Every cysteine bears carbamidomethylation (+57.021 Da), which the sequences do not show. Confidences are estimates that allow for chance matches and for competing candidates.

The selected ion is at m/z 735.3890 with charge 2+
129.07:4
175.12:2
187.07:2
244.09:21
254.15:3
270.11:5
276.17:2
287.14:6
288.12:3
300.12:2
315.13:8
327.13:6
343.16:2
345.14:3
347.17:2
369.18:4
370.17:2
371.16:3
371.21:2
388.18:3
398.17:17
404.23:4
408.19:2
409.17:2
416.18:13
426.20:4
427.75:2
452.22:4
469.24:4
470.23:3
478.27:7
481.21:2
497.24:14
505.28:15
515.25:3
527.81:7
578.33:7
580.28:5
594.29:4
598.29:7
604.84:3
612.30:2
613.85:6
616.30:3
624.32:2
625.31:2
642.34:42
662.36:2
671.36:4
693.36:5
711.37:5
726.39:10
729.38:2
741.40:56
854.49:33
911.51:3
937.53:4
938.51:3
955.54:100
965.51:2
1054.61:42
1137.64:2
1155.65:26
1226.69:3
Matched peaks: y1 +R at 175.12, y2 +T at 276.17, y3 +Q at 404.23, y4 +T at 505.28, y5 +H at 642.34, y6 +V at 741.40, y7 +I at 854.49, y7 2+ at 427.75, y8 +T at 955.54, y8 2+ at 478.27, y9 +V at 1054.61, y9 2+ at 527.81, y10 +T at 1155.65, y10 2+ at 578.33, y11 +A at 1226.69, y11 2+ at 613.85, y12 2+ +D at 671.36, b2 +GA at 129.07, b3 +D at 244.09, b4 +A at 315.13, b5 +T at 416.18, b6 +V at 515.25, b7 +T at 616.30, b8 +I at 729.38, b10 +VH at 965.51, y5-H2O at 624.32, y5-NH3 at 625.31, y8-H2O at 937.53, y8-NH3 at 938.51, y10-H2O at 1137.64, y11-H2O 2+ at 604.84, y12-H2O 2+ at 662.36, b5-H2O at 398.17, b6-H2O at 497.24, b7-H2O at 598.29, b8-H2O at 711.37, a4 at 287.14, a5 at 388.18, precursor-H2O 2+ at 726.39, int(AD) at 187.07, int(DAT-H2O) at 270.11, int(DAT) at 288.12
Candidates:
- GADATVTIVHTQTR [99%]
Modified residues: none
Chemical formula: C61H104N20O22
Precursor error: +0.0 ppm
Matched intensity: 88%
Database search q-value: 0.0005
Protein: Bifunctional protein FolD (folD, Q1Q648)

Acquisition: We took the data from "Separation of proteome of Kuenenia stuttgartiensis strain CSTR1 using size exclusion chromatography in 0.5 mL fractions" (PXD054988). This one is from Candidatus Kuenenia stuttgartensis. Sample conditions: run type: fraction series; strain: CSTR1; material: cell extract; extract: size exclusion fraction F17 (0.5 mL); fraction: F17. enzyme=trypsin. For these measurements the instrument was Orbitrap Fusion and fragmentation was done by HCD.